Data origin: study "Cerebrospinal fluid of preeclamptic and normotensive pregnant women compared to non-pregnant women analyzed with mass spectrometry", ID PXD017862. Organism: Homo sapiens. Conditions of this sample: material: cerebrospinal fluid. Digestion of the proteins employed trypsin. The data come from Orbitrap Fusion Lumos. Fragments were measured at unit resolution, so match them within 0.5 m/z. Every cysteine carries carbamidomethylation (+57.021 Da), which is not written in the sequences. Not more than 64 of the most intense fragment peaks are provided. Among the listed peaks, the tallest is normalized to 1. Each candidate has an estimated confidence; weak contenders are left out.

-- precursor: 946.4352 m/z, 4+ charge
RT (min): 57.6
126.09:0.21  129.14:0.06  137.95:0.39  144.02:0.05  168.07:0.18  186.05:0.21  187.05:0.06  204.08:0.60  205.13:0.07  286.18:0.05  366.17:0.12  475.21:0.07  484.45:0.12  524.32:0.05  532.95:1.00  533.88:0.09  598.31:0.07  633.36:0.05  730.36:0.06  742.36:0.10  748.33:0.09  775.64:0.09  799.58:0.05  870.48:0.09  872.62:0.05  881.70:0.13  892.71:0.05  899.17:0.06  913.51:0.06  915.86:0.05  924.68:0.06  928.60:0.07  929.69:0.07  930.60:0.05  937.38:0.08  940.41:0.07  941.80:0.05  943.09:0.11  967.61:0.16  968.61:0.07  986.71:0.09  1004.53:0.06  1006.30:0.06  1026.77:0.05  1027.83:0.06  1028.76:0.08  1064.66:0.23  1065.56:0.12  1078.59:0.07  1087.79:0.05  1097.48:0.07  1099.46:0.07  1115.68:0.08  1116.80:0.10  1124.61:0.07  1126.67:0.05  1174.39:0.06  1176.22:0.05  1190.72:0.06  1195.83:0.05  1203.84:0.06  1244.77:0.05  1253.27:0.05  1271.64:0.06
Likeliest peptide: FPGIRPEEEAYGEDGNPLPDFDGSEPPGAGSPASAPR - probable, 90%
Monoisotopic mass: 3781.7132 Da
Error: -0.4 ppm
Intensity explained: 33%
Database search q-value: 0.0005
Source protein: Pituitary adenylate cyclase-activating polypeptide (ADCYAP1, P18509)
Residues: 33-69
Organism: Homo sapiens
Neutral mass: 3781.712 Da
Fragment matches: 484.45 = y11++ or y5-NH3, 532.95 = y12++, 598.31 = y6, 742.36 = y8, 870.48 = y10, 881.70 = b16++, 967.61 = y11, 968.61 = y11 isotope, 986.71 = b18++, 1064.66 = y12, 1065.56 = y12 isotope, 1126.67 = b10, 1271.64 = b11-H2O